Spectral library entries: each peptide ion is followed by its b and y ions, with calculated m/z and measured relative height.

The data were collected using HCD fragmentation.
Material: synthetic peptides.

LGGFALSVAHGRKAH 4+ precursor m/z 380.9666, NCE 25
481.768 = 100 y9²⁺
388.717 = 45 y7²⁺
538.310 = 28 y10²⁺
438.252 = 27 y8²⁺
573.828 = 24 y11²⁺
353.199 = 18 y6²⁺
446.240 = 16 b5
156.077 = 11 y1
321.514 = 10 y9³⁺
171.113 = 5 b2
431.911 = 5 y12³⁺
568.331 = 5 y5
292.503 = 4 y8³⁺
375.203 = 4 b4
228.134 = 3 b3
359.209 = 3 y10³⁺
432.251 = 3 b13³⁺
469.925 = 3 y14³⁺
227.114 = 2 y2
284.669 = 2 y5²⁺
450.918 = 2 y13³⁺
559.324 = 2 b6
647.362 = 2 y12²⁺
705.390 = 2 y6
776.427 = 2 y7
259.481 = 1 y7³⁺
382.888 = 1 y11³⁺
647.873 = 1 b13²⁺

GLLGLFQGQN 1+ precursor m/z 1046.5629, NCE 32
341.218 = 100 b4
454.302 = 58 b5
593.268 = 47 y5
601.371 = 32 b6
284.197 = 30 b3
318.141 = 29 y3
261.119 = 19 y2
786.451 = 13 b8
876.457 = 12 y8
763.373 = 10 y7
171.113 = 9 b2
729.429 = 8 b7

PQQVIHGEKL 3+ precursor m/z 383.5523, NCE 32
354.177 = 100 b3
453.246 = 80 b4
583.320 = 78 y5
226.119 = 64 b2
446.261 = 50 y4
260.197 = 38 y2
132.102 = 32 y1
292.164 = 26 y5²⁺
566.330 = 20 b5
696.404 = 18 y6
445.230 = 17 b8²⁺
509.277 = 13 b9²⁺
795.472 = 13 y7
352.198 = 11 b6²⁺
380.709 = 10 b7²⁺
389.239 = 8 y3
348.706 = 6 y6²⁺
398.240 = 3 y7²⁺
462.269 = 3 y8²⁺
889.453 = 3 b8
703.389 = 2 b6
760.410 = 2 b7
923.531 = 2 y8

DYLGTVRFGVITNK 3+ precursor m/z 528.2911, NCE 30
596.346 = 100 y11²⁺
652.888 = 92 y12²⁺
279.098 = 33 b2
261.156 = 10 y2
567.835 = 10 y10²⁺
362.203 = 8 y3
147.113 = 5 y1
517.311 = 5 y9²⁺
392.182 = 3 b3
475.287 = 3 y4
631.377 = 2 y6
778.446 = 2 y7
467.777 = 1 y8²⁺

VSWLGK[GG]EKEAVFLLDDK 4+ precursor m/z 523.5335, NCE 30
490.251 = 100 y4
603.335 = 56 y5
262.140 = 46 y2
377.167 = 44 y3
750.403 = 28 y6
373.187 = 20 b3
803.428 = 14 y13²⁺
859.970 = 14 y14²⁺
147.113 = 12 y1
187.108 = 12 b2
671.362 = 12 b11²⁺
621.828 = 10 b10²⁺
375.705 = 9 y6²⁺
245.629 = 7 y4²⁺
486.271 = 7 b4
302.171 = 6 y5²⁺
744.896 = 5 b12²⁺
543.293 = 3 b5
785.430 = 3 b6
849.472 = 3 y7
586.309 = 2 b9²⁺
653.848 = 2 y11²⁺
1242.648 = 2 b10
521.788 = 1 b8²⁺
525.279 = 1 y9²⁺
635.675 = 1 y15³⁺
774.917 = 1 y12²⁺
801.438 = 1 b13²⁺
914.473 = 1 b7
1049.551 = 1 y9
1341.716 = 1 b11

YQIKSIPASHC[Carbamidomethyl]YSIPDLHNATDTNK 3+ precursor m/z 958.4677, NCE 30
1225.581 = 100 y11
292.129 = 85 b2
1070.990 = 52 y19²⁺
763.358 = 28 y7
768.369 = 28 b13²⁺
1013.501 = 25 y9
405.213 = 21 b3
613.294 = 21 y11²⁺
1171.047 = 21 y21²⁺
1235.095 = 21 y22²⁺
643.322 = 20 b11²⁺
1291.637 = 18 y23²⁺
733.424 = 16 b6
824.911 = 15 b14²⁺
900.417 = 14 y8
1425.697 = 14 y13
362.203 = 12 y3
578.278 = 12 y5
724.853 = 12 b12²⁺
620.340 = 10 b5
477.230 = 7 y4
1125.605 = 7 b10
1128.528 = 7 y10
649.315 = 5 y6
1338.665 = 5 y12
507.254 = 4 y9²⁺
988.546 = 4 b9
1127.531 = 4 y20²⁺

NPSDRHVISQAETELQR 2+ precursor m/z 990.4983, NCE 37
783.921 = 100 y13²⁺
175.119 = 97 y1
1061.522 = 66 y9
1174.606 = 59 y10
646.352 = 48 y5
1410.734 = 48 y12
416.262 = 45 y3
570.263 = 41 b5
1273.675 = 38 y11
775.394 = 34 y6
806.390 = 24 b7
846.432 = 24 y7
212.103 = 21 b2
974.490 = 21 y8
919.474 = 17 b8
718.350 = 14 b13²⁺
1564.735 = 14 b14
303.178 = 10 y2
545.304 = 10 y4
567.786 = 10 b10²⁺
603.305 = 10 b11²⁺
884.950 = 10 y15²⁺
933.477 = 10 y16²⁺
1334.645 = 10 b12
299.135 = 7 b3
460.241 = 7 b8²⁺
667.826 = 7 b12²⁺
782.871 = 7 b14²⁺
903.442 = 7 b16²⁺

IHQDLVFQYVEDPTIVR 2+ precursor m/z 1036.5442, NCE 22
585.372 = 100 y5
1487.717 = 89 b12
1366.700 = 76 y11
706.388 = 63 b6
251.150 = 55 b2
980.002 = 46 y16²⁺
1465.769 = 39 y12
1144.579 = 38 b9
1091.573 = 37 y9
1821.938 = 35 y15
928.510 = 34 y8
911.473 = 32 y15²⁺
829.441 = 27 y7
1219.632 = 25 y10
853.457 = 24 b7
700.399 = 22 y6
607.320 = 21 b5
274.187 = 20 y2
1243.647 = 20 b10
981.515 = 19 b8
1372.690 = 18 b11
379.209 = 17 b3
175.119 = 16 y1

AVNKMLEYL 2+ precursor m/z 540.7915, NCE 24
786.418 = 100 b7
910.470 = 67 y7
295.165 = 60 y2
949.481 = 48 b8
132.102 = 34 y1
171.113 = 23 b2
657.375 = 20 b6
475.244 = 9 b8²⁺
544.291 = 7 b5
796.427 = 7 y6
393.713 = 6 b7²⁺
424.208 = 6 y3
285.156 = 4 b3
413.251 = 4 b4
505.273 = 3 y8²⁺
537.292 = 2 y4
668.332 = 2 y5
1009.539 = 2 y8
455.739 = 1 y7²⁺

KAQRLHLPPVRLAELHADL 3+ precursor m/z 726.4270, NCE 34
110.071 = 100 immonium H
805.486 = 70 b14²⁺
862.028 = 51 b15²⁺
424.267 = 13 b7²⁺
847.526 = 10 b7
367.725 = 7 b6²⁺
132.102 = 5 y1
455.225 = 5 y4
930.558 = 5 b16²⁺
247.129 = 4 y2
734.442 = 4 b6
484.299 = 3 b4
648.904 = 3 b11²⁺
665.878 = 3 y12²⁺
740.965 = 3 b13²⁺
472.793 = 2 b8²⁺
568.309 = 1 y5
1330.748 = 1 y12

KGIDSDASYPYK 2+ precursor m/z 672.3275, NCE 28
407.229 = 100 y3
937.426 = 92 b9
1215.553 = 60 y11
1045.447 = 30 y9
930.420 = 29 y8
147.113 = 24 y1
1197.542 = 23 b11
414.235 = 20 b4
728.361 = 20 y6
774.363 = 19 b8
310.176 = 18 y2
616.294 = 16 b6
1158.531 = 16 y10
299.208 = 13 b3
570.292 = 13 y4
657.324 = 8 y5
687.331 = 7 b7
843.388 = 7 y7
186.124 = 5 b2
1034.479 = 5 b10
517.743 = 4 b10²⁺
501.267 = 3 b5
599.275 = 2 b11²⁺
387.685 = 1 b8²⁺
469.217 = 1 b9²⁺